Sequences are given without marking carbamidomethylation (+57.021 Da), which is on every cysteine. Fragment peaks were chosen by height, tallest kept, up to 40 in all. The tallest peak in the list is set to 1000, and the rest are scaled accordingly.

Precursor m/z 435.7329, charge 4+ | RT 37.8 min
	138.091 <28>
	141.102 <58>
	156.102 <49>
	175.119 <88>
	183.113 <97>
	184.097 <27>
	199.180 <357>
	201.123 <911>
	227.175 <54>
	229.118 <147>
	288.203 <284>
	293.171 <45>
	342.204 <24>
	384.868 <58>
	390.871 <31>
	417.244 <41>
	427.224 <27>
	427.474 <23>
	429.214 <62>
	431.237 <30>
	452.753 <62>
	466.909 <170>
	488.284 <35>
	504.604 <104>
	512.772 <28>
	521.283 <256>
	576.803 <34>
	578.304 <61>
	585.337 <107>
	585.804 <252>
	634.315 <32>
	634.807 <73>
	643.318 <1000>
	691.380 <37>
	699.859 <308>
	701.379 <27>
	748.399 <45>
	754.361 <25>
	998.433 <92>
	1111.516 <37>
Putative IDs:
1. DLLIN[Deamidated]EHRYPAEIR 0.99
Theoretical neutral mass: 1738.9002 Da; Precursor error: +1.3 ppm; From protein: 5'-nucleotidase domain-containing protein 3 (NT5DC3, Q86UY8); Neutral mass: 1738.902 Da
Fragment annotation: y1 at 175.119; internal LL-CO at 199.180; a2 at 201.123; internal LL at 227.175; b2 at 229.118; y2 at 288.203; y5++ at 293.171; b3 at 342.204; y9+++ at 390.871; y3 at 417.244; y10+++ at 429.214; y7++ at 452.753; y11+++ at 466.909; y4 at 488.284; y12+++ at 504.604; y8-NH3++ at 512.772; y8++ at 521.283; y9-H2O++ at 576.803; y5 at 585.337; y9++ at 585.804; y10-H2O++ at 634.315; y10-NH3++ at 634.807; y10++ at 643.318; y11++ at 699.859; y6 at 748.399

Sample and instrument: Species of origin: Homo sapiens. enzyme=trypsin. Precursor fragmentation: HCD.